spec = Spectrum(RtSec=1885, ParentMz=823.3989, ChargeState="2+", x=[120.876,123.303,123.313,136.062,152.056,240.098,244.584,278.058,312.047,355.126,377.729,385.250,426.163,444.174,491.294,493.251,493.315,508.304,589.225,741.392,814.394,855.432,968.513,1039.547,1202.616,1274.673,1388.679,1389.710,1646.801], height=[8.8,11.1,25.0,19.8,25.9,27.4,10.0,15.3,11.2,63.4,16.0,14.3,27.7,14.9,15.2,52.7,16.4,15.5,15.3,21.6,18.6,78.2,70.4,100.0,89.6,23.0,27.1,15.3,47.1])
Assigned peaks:
491.294	y4
741.392	y6 +SY
855.432	y7 +N
968.513	y8 +I
1039.547	y9 +A
1202.616	y10 +Y
1388.679	y12 +DA
444.174	b4
240.098	b2-H2O
355.126	b3-H2O
426.163	b4-H2O
589.225	b5-H2O
814.394	precursor-H2O++
Best candidate: EQDAYAINSYTRSK, 0.99
Chemical formula: C70H108N20O26
Precursor mass error: +5.4 ppm
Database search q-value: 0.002
Organism: Homo sapiens
Observed mass: 1644.783 Da
Stretches of unproven order: E1-Q2, D3-A4, S9-Y10, T11-K14

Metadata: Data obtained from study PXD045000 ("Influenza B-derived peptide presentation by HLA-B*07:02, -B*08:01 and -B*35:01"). The specimen is from Homo sapiens. Experimental condition: strain: C1R.B*35:01; material: B-lymphoblastoid cells; genotype: transfected with HLA-B*35:01; treatment: uninfected; extract: HLA class I peptides immunopurified with W6/32 antibody; fraction: pool 2. Undigested sample; no protease applied. Data acquired on Q Exactive.